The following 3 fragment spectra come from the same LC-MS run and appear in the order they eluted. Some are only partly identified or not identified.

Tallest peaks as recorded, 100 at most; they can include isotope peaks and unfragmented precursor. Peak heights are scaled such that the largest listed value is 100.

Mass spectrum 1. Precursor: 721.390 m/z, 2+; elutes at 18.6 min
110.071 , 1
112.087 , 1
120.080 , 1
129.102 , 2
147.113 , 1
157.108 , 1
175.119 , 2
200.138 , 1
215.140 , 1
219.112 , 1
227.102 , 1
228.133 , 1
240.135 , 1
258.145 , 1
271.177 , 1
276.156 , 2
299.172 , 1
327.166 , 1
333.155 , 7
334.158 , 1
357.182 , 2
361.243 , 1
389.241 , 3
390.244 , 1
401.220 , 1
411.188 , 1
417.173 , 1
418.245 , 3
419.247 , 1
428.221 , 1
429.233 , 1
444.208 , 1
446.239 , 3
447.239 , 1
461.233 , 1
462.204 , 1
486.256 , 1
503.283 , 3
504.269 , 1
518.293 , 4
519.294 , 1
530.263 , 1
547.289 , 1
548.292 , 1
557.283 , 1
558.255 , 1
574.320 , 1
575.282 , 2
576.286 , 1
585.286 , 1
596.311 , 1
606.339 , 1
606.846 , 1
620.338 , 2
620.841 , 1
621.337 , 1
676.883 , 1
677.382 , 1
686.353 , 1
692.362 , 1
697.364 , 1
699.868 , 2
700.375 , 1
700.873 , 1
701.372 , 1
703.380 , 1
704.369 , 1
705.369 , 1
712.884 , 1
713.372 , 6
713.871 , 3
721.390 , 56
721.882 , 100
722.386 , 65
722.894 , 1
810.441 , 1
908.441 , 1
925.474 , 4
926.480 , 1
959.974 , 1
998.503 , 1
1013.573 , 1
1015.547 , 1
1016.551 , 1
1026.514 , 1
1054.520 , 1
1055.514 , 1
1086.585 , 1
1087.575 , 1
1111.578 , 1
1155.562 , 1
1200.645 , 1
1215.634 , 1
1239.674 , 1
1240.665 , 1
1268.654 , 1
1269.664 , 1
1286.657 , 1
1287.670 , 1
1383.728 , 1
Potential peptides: no reliable match

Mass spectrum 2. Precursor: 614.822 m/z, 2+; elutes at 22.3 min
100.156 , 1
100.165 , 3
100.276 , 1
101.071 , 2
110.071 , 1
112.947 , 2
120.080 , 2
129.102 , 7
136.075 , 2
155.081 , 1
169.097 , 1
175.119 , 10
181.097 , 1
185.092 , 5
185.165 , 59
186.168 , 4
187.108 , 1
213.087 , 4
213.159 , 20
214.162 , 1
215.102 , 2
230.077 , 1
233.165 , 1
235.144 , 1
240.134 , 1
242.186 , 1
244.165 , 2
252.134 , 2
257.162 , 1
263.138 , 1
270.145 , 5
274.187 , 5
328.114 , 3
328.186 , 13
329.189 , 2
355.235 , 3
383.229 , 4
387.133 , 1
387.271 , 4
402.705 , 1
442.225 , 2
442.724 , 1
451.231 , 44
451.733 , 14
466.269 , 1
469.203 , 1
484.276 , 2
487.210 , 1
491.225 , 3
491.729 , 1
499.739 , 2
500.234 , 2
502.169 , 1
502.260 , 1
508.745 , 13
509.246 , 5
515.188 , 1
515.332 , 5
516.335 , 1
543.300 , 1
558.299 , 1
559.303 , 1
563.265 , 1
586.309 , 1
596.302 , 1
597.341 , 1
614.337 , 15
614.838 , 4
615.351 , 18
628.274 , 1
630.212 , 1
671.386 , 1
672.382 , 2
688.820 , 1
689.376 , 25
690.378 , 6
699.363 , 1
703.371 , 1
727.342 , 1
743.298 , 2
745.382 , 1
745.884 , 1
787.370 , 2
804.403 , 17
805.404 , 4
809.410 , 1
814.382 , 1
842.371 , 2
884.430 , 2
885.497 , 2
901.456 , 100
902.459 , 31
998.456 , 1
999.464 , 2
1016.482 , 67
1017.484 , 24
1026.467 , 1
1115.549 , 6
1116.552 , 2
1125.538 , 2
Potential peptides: no confident match

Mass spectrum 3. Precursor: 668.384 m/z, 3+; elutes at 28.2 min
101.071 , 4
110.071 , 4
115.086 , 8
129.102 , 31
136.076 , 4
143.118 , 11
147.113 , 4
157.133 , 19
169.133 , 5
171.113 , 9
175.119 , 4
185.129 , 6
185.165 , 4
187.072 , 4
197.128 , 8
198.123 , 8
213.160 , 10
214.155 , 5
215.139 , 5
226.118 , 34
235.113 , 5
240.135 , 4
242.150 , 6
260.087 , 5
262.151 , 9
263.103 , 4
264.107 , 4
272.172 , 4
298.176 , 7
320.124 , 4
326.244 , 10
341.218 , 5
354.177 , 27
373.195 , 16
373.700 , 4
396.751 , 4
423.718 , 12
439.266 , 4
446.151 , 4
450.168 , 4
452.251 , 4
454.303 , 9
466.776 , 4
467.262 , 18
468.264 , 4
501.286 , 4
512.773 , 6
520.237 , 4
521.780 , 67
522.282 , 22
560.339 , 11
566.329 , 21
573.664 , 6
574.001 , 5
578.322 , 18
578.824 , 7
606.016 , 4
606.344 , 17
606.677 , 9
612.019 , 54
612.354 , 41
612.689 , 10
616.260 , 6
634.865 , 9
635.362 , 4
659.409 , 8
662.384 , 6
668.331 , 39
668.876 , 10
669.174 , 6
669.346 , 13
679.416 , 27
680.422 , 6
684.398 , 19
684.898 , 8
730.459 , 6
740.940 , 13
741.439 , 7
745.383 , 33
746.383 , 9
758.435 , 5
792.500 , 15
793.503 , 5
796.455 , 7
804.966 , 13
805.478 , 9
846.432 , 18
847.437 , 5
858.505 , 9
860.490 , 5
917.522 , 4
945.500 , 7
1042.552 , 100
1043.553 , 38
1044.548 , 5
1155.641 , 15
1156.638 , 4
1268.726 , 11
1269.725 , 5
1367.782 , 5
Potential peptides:
1. VLQLINSYEELRELRK - very weak
Fragment ions: 1042.552: b9-H2O; 1043.553: b9-H2O 13C; 129.102: y1-H2O; 213.160: b2; 454.303: b4; 662.384: precursor-H2O+++; 341.218: b3; 1044.548: b9-H2O 13C2; 635.362: y15+++; 147.113: y1; 185.165: a2; 101.071: immonium Q; 136.076: immonium Y

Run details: This one is from Akkermansia muciniphila ATCC BAA-835. Sample details: strain: MucT (ATCC BAA-835); material: cells; medium: basal medium; treatment: vehicle control; time: 21 h. The enzyme used for digestion was trypsin. These are HCD spectra acquired on Orbitrap Exploris 480.